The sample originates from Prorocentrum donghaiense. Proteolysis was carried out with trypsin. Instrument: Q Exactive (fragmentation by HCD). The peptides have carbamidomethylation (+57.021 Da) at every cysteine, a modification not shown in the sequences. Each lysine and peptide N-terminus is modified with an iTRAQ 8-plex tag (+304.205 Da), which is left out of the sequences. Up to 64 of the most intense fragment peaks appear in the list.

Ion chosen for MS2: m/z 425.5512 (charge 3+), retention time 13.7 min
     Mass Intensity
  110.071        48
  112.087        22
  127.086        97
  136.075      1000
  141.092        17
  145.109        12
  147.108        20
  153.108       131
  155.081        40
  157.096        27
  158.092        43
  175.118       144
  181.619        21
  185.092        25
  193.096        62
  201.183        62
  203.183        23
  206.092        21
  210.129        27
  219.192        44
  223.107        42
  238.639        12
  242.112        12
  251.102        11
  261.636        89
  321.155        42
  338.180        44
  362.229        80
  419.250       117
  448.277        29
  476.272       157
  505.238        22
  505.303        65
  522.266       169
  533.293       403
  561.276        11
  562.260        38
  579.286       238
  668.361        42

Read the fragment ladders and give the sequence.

In neutral form, the 3+ precursor at m/z 425.5512 has a mass of 1273.632 Da.

y series, C-terminal residue first, counted from water plus a proton (19.018):
y1 175.118: +156.100 = R
y2 338.180: +163.062 = Y
y4 522.266: +184.086 = possibly P + S (order not shown)
y5 579.286: +57.020 = G
From: last y ion; to: whole peptide (MH+); difference: 695.35 = residues not identified by this step

We read the b series from the N-terminus, starting from a proton (1.007):
b1 362.229: +361.222 = G with the terminal +304.21
b2 419.250: +57.021 = G
b3 476.272: +57.022 = G
b4 533.293: +57.021 = G

From b 533.293, y 579.286 and the neutral mass: 163.07 = Y

Together the steps give GGGGYG<184.086>YR, with each open stretch written as its mass.

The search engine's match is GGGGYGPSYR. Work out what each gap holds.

184.086 Da is PS, whose residues add up to 184.085.
Calculated mass 1273.636 Da; observed 1273.632 Da.

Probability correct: 99%
Assigned peaks: y1 175.118, y2 338.180, y4 522.266, y4++ 261.636, y5 579.286, b1 362.229, b2 419.250, b3 476.272, b4 533.293, y1-NH3 158.092, y2-NH3 321.155, y4-NH3 505.238, y5-H2O 561.276, y5-NH3 562.260, a3 448.277, a4 505.303, internal GP-CO 127.086, internal GP 155.081, internal PS-CO 157.096, internal PS 185.092, internal SY-CO 223.107, internal GPS 242.112, internal SY 251.102, imm. R-NH3 112.087, imm. Y 136.075